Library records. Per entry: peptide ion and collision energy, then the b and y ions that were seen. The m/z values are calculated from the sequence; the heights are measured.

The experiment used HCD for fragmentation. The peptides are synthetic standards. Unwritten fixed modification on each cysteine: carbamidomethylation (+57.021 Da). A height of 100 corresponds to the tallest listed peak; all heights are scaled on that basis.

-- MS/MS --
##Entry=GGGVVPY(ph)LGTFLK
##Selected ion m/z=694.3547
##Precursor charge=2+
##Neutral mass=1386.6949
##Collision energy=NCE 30
m/e        intensity  Annotation
--------------------------------
147.113    3          y1
172.072    4          b3
260.197    2          y2
271.140    52         b4
370.208    10         b5
407.265    1          y3
508.313    2          y4
509.754    64         y8 2+
559.288    20         y9 2+
565.334    6          y5
678.419    6          y6
921.448    4          y7
1018.501   100        y8
1117.569   19         y9

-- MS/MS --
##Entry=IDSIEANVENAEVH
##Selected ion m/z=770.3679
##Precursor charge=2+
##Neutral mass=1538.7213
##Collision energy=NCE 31
m/e        intensity  Annotation
--------------------------------
156.077    100        y1
229.118    62         b2
255.145    33         y2
316.150    98         b3
429.234    5          b4
455.225    52         y4
558.277    10         b5
569.268    32         y5
629.314    5          b6
698.310    60         y6
743.357    7          b7
797.379    30         y7
911.422    50         y8
982.459    78         y9
1111.501   70         y10
1224.585   8          y11
1311.618   12         y12
1426.645   3          y13

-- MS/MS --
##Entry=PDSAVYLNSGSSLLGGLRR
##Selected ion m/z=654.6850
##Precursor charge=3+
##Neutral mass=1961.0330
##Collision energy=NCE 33
m/e        intensity  Annotation
--------------------------------
175.119    13         y1
213.087    24         b2
300.119    18         b3
371.156    22         b4
470.225    8          b5
508.304    2          y10 2+
551.820    9          y11 2+
608.841    21         y12 2+
665.383    39         y13 2+
746.915    100        y14 2+
796.449    48         y15 2+
831.968    20         y16 2+
875.484    59         y17 2+
932.997    50         y18 2+
1216.676   2          y12

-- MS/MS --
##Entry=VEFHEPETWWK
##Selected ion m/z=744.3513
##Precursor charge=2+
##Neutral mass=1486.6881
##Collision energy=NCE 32
m/e        intensity  Annotation
--------------------------------
147.113    30         y1
229.118    41         b2
333.192    54         y2
376.187    2          b3
513.246    33         b4
519.271    15         y3
556.762    39         y8 2+
620.319    20         y4
630.296    29         y9 2+
642.288    68         b5
694.817    8          y10 2+
739.341    2          b6
749.362    5          y5
846.414    100        y6
868.384    7          b7
969.431    12         b8
975.457    33         y7
1112.516   18         y8
1155.510   13         b9
1259.584   8          y9
1341.590   2          b10
1388.627   1          y10